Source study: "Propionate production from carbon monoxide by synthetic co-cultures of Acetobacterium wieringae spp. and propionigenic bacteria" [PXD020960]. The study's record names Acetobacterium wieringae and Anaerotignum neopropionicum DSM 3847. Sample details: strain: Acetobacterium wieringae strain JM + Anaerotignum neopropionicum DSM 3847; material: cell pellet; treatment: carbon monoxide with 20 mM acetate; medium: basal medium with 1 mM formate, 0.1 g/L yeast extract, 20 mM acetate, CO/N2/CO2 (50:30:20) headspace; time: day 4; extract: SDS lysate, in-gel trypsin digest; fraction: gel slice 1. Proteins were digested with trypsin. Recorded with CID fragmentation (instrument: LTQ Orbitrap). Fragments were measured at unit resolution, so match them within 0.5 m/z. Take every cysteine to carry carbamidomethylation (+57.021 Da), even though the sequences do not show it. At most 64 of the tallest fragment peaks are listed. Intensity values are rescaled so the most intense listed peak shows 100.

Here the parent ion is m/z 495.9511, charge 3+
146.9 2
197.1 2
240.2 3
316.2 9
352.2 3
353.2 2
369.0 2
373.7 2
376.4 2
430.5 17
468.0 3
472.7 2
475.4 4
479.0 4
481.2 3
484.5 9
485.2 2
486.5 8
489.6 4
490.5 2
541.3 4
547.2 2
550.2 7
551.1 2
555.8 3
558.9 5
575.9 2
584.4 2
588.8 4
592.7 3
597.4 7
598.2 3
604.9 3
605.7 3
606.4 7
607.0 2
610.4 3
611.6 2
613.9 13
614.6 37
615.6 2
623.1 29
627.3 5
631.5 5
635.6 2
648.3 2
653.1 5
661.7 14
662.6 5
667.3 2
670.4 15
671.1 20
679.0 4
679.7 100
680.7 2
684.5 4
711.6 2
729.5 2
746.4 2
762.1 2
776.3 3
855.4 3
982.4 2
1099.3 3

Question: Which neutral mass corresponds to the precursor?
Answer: 1484.831 Da. Working: subtract the proton mass 1.00728 from the m/z, then multiply by 3.

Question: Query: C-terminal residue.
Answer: K (lysine).

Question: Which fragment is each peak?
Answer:
- 376.4: y(3) +TQK
- 475.4: y(4) +V
- 631.5: y(5) +R
- 316.2: y(5)(2+)
- 746.4: y(6) +D
- 430.5: y(7)(2+) +I
- 558.9: y(9)(2+) +QE
- 623.1: y(10)(2+) +Q
- 679.7: y(11)(2+) +L
- 855.4: b(7)
- 606.4: b(10)(2+) +RVT
- 613.9: y(10)-18(2+)
- 610.4: b(5)-17
- 661.7: b(11)-18(2+)
- 670.4: b(11)(2+) or y(11)-18(2+)

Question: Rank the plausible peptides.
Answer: {"KLQQEIDRVTQK": 0.99}

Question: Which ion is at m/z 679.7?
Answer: Ion: y(11)(2+). m/z: 679.7. Corresponds to the last 11 residues (LQQEIDRVTQK), charge 2+.

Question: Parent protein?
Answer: Valine--tRNA ligase (valS, A0ABY6HJ59, Acetobacterium wieringae), residues 830 to 841.

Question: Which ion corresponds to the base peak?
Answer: The peak at m/z 679.7 belongs to y(11)(2+), i.e. the last 11 residues (LQQEIDRVTQK), charge 2+.